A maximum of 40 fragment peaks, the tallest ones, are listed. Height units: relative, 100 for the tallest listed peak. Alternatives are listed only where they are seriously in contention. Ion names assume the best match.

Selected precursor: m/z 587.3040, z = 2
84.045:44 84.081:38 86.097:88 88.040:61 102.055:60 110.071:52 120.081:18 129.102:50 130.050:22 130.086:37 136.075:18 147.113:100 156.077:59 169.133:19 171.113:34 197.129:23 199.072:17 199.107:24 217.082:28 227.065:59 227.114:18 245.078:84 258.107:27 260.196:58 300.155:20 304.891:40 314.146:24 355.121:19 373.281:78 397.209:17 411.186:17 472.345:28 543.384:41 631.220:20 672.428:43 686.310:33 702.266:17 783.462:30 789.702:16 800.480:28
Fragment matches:
y1 +K 147.113
y2 +L 260.196
y3 +L 373.281
y4 +V 472.345
y5 +A 543.384
y6 +E 672.428
y7 +Q 800.480
b1 +[+42.0106]-S 130.050
b2 +D 245.078
b5 +EQE 631.220
b6 +A 702.266
y1-H2O 129.102
y1-NH3 130.086
y7-NH3 783.462
b2-H2O 227.065
a1 102.055
a2 217.082
AV internal 171.113
EQ internal 258.107
EAV internal 300.155
imm E-H2O 84.045
imm K-NH3 84.081
imm L/I 86.097
imm D 88.040
Assignment: [+42.0106]-SDEQEAVLLK (almost certain, 99%)
Molecular formula: C50H84N12O20
Theoretical neutral mass: 1172.5925 Da
Precursor mass error: +0.8 ppm
Bonds covered: 9 of 9
Source protein: EF-hand domain-containing protein (HERILL_LOCUS13769, A0A7R8Z2W9)
Residues: 2-11
Organism: Hermetia illucens
Neutral mass: 1172.593 Da
Order not shown by the fragments: none

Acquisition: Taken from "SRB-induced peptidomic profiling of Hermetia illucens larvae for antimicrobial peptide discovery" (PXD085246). The sample was taken from Hermetia illucens. Experimental condition: material: whole larvae; time: fifth-instar larvae, 24 h after challenge; treatment: untreated control; extract: 8 M urea lysate, ultrafiltration filtrate (peptides). No protease step here; the peptides were measured undigested. These are HCD spectra acquired on Q Exactive HF-X.